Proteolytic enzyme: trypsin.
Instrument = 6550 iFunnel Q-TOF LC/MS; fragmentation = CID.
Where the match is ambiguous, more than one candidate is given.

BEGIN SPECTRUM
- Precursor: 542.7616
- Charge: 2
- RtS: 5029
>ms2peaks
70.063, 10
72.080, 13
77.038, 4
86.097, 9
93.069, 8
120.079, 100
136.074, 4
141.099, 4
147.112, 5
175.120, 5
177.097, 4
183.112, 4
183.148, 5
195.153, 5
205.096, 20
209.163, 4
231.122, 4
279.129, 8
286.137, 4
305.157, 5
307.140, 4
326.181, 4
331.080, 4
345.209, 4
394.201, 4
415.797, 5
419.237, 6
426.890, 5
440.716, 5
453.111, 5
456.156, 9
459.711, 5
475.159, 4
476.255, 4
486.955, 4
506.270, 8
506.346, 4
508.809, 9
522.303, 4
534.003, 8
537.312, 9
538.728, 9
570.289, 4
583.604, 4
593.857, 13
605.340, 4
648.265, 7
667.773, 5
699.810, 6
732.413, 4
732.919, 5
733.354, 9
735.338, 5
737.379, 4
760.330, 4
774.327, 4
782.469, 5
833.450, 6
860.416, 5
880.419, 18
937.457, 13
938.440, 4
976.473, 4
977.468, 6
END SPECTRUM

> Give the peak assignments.
147.112 = y1 | 570.289 = y4 | 733.354 = y5 | 880.419 = y6 | 440.716 = y6(2+) | 937.457 = y7 | 205.096 = b2 | 120.079 = Imm-F | 136.074 = Imm-Y

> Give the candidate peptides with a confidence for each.
1. FGFYEFFK	98%

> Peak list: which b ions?
b2.

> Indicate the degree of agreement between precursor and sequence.
The m/z calculates to 542.7606, so the error is +1.9 ppm.

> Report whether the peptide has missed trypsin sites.
Count: 0.

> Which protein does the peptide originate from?
Phosphate carrier protein (L484_002126, W9S9S8, Morus notabilis), residues 141 to 148 (other genes whose proteins hold it: 1).